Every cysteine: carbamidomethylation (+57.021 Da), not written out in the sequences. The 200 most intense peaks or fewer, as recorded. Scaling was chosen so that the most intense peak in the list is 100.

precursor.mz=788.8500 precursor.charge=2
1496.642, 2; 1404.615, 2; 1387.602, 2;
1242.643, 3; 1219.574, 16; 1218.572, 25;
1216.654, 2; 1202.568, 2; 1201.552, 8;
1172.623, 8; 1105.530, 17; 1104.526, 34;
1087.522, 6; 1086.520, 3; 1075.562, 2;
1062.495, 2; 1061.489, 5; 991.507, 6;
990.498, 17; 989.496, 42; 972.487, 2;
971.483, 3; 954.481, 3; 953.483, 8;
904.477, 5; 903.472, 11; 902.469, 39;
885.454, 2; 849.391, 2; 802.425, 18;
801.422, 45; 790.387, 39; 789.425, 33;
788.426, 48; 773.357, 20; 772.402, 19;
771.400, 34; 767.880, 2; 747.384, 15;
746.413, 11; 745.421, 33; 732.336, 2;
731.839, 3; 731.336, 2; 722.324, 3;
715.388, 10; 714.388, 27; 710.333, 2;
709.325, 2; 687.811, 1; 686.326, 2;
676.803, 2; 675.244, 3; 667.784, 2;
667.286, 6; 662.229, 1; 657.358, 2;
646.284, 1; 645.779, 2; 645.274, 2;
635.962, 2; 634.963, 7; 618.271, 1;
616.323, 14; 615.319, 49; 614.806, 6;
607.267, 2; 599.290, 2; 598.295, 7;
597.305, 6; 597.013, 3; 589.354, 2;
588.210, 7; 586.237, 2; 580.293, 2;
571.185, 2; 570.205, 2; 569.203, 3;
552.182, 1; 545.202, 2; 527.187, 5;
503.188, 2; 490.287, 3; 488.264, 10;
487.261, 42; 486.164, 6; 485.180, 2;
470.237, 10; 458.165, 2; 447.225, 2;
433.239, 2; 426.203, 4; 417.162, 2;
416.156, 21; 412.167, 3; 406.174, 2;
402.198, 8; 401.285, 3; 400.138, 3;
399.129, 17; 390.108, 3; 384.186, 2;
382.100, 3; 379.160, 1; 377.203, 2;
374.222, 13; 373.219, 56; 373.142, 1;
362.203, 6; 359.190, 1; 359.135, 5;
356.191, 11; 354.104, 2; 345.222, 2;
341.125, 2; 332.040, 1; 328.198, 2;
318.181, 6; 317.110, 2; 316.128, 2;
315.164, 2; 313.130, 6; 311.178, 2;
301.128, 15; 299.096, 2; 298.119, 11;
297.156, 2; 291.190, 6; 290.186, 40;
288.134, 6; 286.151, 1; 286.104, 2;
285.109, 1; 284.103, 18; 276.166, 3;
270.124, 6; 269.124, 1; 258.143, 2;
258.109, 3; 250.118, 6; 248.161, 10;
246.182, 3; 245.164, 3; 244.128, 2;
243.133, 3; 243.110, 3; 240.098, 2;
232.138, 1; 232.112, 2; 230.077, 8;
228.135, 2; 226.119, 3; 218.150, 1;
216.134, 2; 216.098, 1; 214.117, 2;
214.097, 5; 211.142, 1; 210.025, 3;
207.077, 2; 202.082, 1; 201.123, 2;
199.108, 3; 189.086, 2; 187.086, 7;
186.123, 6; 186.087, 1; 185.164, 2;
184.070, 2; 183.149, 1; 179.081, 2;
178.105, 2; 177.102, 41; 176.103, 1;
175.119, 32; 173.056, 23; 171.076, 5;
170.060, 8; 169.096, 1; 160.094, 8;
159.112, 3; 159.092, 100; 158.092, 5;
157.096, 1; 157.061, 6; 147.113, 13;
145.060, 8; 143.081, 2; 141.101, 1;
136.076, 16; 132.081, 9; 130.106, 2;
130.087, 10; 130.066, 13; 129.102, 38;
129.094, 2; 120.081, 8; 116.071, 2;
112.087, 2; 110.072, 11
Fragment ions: 112.09 -> imm(R-NH3) | 145.06 -> a1 | 158.09 -> y1-NH3 | 159.09 -> imm(W) | 160.09 -> imm(W)+i | 171.08 -> internal-ST-H2O | 173.06 -> b1 | 175.12 -> y1 | 189.09 -> internal-ST | 199.11 -> internal-PT | 202.08 -> internal-ND-CO | 228.14 -> internal-VQ | 230.08 -> internal-ND | 243.11 -> internal-QN | 276.17 -> y2 | 297.16 -> internal-SVQ-H2O | 299.10 -> internal-NDS-H2O | 301.13 -> internal-WN | 315.16 -> internal-SVQ | 317.11 -> internal-NDS | 341.13 -> b2-H2O | 356.19 -> y3-NH3 | 359.14 -> b2 | 373.22 -> y3 | 374.22 -> y3+i | 416.16 -> internal-WND | 417.16 -> internal-WND+i | 470.24 -> y4-NH3 | 487.26 -> y4 | 488.26 -> y4+i | 503.19 -> internal-WNDS | 588.21 -> b4 | 597.31 -> y5-H2O | 598.30 -> y5-NH3 | 615.32 -> y5 | 616.32 -> y5+i | 714.39 -> y6 | 715.39 -> y6+i | 801.42 -> y7 | 802.43 -> y7+i | 902.47 -> y8 | 903.47 -> y8+i | 904.48 -> y8+2i | 971.48 -> y9-H2O | 972.49 -> y9-H2O+i | 989.50 -> y9 | 990.50 -> y9+i | 991.51 -> y9+2i | 1086.52 -> y10-H2O | 1104.53 -> y10 | 1105.53 -> y10+i | 1201.55 -> y11-NH3 | 1218.57 -> y11 | 1219.57 -> y11+i
Leading candidate: (+43.01)-EWNDSTSVQNPTR (prob. 99%)
Modifications: carbamylation on the N-terminus
Elemental formula: C64H97N21O26
Error: -3.7 ppm
Bond coverage: 12 of 12
Protein: Deoxynucleoside triphosphate triphosphohydrolase SAMHD1 (SAMHD1, Q9Y3Z3)
Protein positions: 597-609
Measured neutral mass: 1575.685 Da

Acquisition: Sample origin: Homo sapiens. The protein sample was treated with trypsin for digestion. The fragmentation method was HCD.